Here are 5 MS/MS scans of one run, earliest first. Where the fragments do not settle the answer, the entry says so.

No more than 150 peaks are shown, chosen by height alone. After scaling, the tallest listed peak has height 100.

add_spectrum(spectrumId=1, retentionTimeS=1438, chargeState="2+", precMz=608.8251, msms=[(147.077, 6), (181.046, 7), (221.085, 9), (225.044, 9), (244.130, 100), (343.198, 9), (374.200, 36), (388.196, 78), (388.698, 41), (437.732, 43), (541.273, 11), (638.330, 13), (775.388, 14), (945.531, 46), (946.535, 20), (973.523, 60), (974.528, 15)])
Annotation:
ion	m/z
y1	147.077
y2	244.130
y3	343.198
b7++	388.196
b7++ 13C	388.698
b8++	437.732
b5	541.273
b6	638.330
b7	775.388
a9	945.531
a9 13C	946.535
b9	973.523
b9 13C	974.528
Ranking: {"RPASEPHVVPQ": "99%"}
Modifications: none
Calculated mass: 1215.6360 Da
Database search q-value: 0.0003
Protein's organism: Mus musculus
Order not shown by the fragments: R1-E5

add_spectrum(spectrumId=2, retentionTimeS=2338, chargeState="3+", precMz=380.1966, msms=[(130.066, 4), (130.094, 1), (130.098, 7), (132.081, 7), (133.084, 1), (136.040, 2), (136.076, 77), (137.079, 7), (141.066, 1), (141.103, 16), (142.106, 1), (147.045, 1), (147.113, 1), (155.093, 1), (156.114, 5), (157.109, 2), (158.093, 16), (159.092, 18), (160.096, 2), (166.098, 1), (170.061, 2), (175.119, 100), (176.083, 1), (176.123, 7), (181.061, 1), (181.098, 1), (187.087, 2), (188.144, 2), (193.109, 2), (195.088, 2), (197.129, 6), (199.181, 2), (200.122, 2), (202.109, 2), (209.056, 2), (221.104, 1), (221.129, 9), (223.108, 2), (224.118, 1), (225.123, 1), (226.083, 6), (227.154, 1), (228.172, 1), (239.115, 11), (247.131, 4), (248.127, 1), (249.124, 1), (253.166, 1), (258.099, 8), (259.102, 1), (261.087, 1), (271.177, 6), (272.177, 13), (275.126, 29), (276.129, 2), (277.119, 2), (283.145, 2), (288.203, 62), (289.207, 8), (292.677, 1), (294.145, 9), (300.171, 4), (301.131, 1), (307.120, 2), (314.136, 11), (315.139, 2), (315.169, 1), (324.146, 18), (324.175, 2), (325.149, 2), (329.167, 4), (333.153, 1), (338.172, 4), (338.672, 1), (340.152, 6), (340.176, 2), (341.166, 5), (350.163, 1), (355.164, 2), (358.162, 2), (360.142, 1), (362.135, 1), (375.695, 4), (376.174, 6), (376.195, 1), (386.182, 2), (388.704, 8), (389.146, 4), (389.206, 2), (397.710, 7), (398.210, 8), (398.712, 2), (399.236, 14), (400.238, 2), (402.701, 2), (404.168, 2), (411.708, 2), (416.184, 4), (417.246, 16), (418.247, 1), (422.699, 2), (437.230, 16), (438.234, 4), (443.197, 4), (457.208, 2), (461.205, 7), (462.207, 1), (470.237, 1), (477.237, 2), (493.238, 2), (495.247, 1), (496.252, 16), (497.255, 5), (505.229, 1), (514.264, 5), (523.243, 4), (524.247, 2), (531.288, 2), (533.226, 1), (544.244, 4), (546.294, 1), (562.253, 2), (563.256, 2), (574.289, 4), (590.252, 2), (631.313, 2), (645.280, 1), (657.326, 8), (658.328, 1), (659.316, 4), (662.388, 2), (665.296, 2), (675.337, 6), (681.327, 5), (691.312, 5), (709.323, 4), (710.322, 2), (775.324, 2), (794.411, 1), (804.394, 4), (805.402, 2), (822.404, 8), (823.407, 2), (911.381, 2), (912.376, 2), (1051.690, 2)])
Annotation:
ion	m/z
y1-H2O	157.109
y1-NH3	158.093
b3++	159.092
y1	175.119
y1 13C	176.123
a2	188.144
y3-H2O++	200.122
b4-NH3++	224.118
y2-NH3	271.177
y2	288.203
y2 13C	289.207
y5-H2O++	329.167
y5++	338.172
y5++ 13C	338.672
y3-H2O	399.236
y3-H2O 13C	400.238
y6-H2O++	402.701
y6++	411.708
y3	417.246
y3 13C	418.247
y4	546.294
y5-H2O	657.326
y5-H2O 13C	658.328
y5	675.337
y6-H2O	804.394
y6-H2O 13C	805.402
y6	822.404
y6 13C	823.407
Ranking: {"KSTFEEELR": "40%", "KSTFEELER": "35%"}

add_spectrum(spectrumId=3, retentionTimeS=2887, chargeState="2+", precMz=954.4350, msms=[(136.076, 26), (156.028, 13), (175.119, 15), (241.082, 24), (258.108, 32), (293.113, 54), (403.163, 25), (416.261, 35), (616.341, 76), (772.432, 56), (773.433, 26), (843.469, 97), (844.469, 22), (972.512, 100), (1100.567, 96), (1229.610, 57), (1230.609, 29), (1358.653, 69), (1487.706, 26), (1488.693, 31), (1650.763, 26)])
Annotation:
ion	m/z
immonium Y	136.076
y1	175.119
b2-NH3	241.082
b2	258.108
internal YE	293.113
b3-H2O	403.163
y3	416.261
y5	616.341
y6	772.432
y6 13C	773.433
y7	843.469
y7 13C	844.469
y8	972.512
y9	1100.567
y10	1229.610
y10 13C	1230.609
y11	1358.653
y12	1487.706
y13	1650.763
Ranking: {"EQYEEEQEAK[Formyl]AELQR": "90%"}
Modifications: formylation on K10
Calculated mass: 1906.8545 Da
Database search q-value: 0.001
Order not shown by the fragments: E1-Q2, A11-E12, L13-Q14

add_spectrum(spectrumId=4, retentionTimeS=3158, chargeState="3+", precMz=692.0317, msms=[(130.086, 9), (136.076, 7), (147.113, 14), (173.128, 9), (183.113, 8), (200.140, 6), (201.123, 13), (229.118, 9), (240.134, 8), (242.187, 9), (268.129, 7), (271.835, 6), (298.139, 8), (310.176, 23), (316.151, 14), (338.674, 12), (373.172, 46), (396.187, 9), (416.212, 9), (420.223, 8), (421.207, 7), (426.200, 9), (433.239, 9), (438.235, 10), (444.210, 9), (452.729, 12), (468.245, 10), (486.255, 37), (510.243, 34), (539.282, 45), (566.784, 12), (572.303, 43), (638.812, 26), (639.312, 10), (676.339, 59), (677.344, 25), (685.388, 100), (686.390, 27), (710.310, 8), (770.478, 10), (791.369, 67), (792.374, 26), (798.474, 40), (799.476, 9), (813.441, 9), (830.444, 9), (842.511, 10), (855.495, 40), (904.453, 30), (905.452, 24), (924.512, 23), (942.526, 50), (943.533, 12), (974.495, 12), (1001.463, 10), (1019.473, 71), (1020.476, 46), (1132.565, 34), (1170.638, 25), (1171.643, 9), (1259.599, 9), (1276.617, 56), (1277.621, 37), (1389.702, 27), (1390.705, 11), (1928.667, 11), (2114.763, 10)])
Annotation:
ion	m/z
y1-NH3	130.086
immonium Y	136.076
y1	147.113
internal SI-CO	173.128
b2-NH3	183.113
b2	200.140
internal SI	201.123
internal ID	229.118
internal SID-H2O	298.139
y2	310.176
internal SID	316.151
y5++	338.674
internal SEK[Formyl]	373.172
y6++	396.187
b4	416.212
y3-H2O	420.223
y3-NH3	421.207
y3	438.235
internal ASEK[Formyl]	444.210
y7++	452.729
internal SEK[Formyl]L	486.255
y8++	510.243
y4	539.282
y9++	566.784
b5	572.303
y11++	638.812
y11++ 13C	639.312
y5	676.339
y5 13C	677.344
b6	685.388
b6 13C	686.390
a7	770.478
y6	791.369
y6 13C	792.374
b7	798.474
b7 13C	799.476
b8	855.495
y7	904.453
y7 13C	905.452
b9-H2O	924.512
b9	942.526
b9 13C	943.533
y8-H2O	1001.463
y8	1019.473
y8 13C	1020.476
y9	1132.565
b11	1170.638
b11 13C	1171.643
y11-NH3	1259.599
y11	1276.617
y11 13C	1277.621
y12	1389.702
y12 13C	1390.705
Ranking: {"KASEK[Formyl]LLGSIDIDHTQYK": "60%", "[Formyl]-KASEKLLGSIDIDHTQYK": "25%"}

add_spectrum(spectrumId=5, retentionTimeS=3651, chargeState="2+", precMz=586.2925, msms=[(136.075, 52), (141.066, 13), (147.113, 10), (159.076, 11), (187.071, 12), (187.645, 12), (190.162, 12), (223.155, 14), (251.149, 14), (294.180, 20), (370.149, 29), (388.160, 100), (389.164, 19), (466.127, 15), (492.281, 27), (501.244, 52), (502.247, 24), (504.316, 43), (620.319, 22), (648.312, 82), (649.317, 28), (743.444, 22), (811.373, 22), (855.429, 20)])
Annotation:
ion	m/z
immonium Y	136.075
internal HI-CO	223.155
internal HI	251.149
b3-H2O	370.149
b3	388.160
b3 13C	389.164
b4	501.244
b4 13C	502.247
a5	620.319
b5	648.312
b5 13C	649.317
b6	811.373
Ranking: {"SYHIFYQIT": "95%"}
Modifications: none
Calculated mass: 1170.5710 Da
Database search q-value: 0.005
Order not shown by the fragments: S1-H3, Q7-T9

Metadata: Sample: Mus musculus. Laser microdissection of type I and II soleus fiber sarcoplasm; formic acid lysis, reduction/alkylation, tryptic digestion; ~200 ng peptides on UltiMate 3000 nano LC coupled to Q Exactive, label-free DDA; Mascot search, spectral counting. Cleavage enzyme: trypsin. MS used: Q Exactive.